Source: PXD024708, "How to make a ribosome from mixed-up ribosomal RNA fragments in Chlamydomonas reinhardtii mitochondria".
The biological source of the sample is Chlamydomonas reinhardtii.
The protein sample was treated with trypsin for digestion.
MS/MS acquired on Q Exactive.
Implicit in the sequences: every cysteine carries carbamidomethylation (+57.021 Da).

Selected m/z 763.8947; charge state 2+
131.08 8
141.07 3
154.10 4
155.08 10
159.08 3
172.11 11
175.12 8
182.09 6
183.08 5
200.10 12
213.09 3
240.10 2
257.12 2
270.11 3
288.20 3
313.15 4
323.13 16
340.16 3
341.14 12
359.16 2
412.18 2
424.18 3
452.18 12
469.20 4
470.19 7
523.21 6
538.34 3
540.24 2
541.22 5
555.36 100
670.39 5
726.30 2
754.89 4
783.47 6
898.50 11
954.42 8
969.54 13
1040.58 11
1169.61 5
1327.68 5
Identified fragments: 175.12 (y1 +R), 288.20 (y2 +I), 555.36 (y5 +PGL), 670.39 (y6 +D), 783.47 (y7 +L), 898.50 (y8 +D), 969.54 (y9 +A), 1040.58 (y10 +A), 1169.61 (y11 +E), 1327.68 (y13 +GT), 200.10 (b2 +QA), 257.12 (b3 +G), 538.34 (y5-17), 182.09 (b2-18), 183.08 (b2-17), 240.10 (b3-17), 340.16 (b4-18), 341.14 (b4-17), 469.20 (b5-18), 470.19 (b5-17), 540.24 (b6-18), 541.22 (b6-17), 726.30 (b8-18), 954.42 (b10-18), 172.11 (a2), 754.89 (p-18^2+), 131.08 (internal GT-28), 141.07 (internal GT-18), 155.08 (internal PG), 159.08 (internal GT), 213.09 (internal DP), 270.11 (internal DPG), 359.16 (internal AGTE)
Best hit: QAGTEAADLDPGLIR
Assignment confidence: 99%
Lower-ranked matches: none
Mods: none; Monoisotopic mass: 1525.7736 Da; Precursor error: +0.8 ppm; Cleavages seen: 11 of 14; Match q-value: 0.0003; Source protein: Large ribosomal subunit protein bL9c (CHLRE_06g307950v5, A0A2K3DRF9); Residues the ladder does not order: Q1-A2, P11-L13